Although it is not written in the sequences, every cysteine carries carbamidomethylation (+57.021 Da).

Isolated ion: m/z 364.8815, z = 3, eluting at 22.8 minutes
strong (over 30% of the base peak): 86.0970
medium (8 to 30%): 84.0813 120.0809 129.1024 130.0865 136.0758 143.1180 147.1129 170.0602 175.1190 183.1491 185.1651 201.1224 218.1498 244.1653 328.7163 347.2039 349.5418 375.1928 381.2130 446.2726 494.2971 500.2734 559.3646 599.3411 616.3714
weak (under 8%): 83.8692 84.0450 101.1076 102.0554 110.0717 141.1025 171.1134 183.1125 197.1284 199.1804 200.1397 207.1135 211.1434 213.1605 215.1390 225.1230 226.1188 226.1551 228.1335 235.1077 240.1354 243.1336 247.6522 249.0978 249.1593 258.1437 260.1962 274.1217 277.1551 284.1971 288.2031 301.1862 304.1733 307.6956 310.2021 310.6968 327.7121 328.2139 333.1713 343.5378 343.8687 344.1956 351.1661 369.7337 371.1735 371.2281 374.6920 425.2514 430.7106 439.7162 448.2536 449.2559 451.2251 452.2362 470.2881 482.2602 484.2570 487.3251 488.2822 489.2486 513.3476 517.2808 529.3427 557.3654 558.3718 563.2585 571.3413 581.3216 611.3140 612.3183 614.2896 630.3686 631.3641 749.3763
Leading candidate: KELEVLYAK, high
Modified residues: none
Molecular formula: C51H85N11O15
Monoisotopic mass: 1091.6227 Da
Precursor mass error: +0.0 ppm
Explained intensity: 43%
Cleavages seen: 7 of 8
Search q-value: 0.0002
Protein match: Myosin heavy chain, muscle (PSYICH_LOCUS1747, A0A9P0CBR1)
Annotated peaks:
147.1129 y1+
218.1498 y2+
381.2130 y3+
494.2971 y4+
247.6522 y4++
258.1437 b2+
371.2281 b3+
500.2734 b4+
599.3411 b5+
129.1024 y1-H2O+
130.0865 y1-NH3+
200.1397 y2-H2O+
201.1224 y2-NH3+
240.1354 b2-H2O+
482.2602 b4-H2O+
101.1076 a1+
571.3413 a5+
84.0450 imm E-H2O
84.0813 imm K-NH3
86.0970 imm L/I
102.0554 imm E
136.0758 imm Y

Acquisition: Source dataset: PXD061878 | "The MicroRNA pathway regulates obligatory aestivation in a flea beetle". Derived from Psylliodes chrysocephalus. Experimental condition: material: whole body, adult females (pool of 4). Proteins were proteolysed with trypsin. Instrument: Q Exactive, HCD.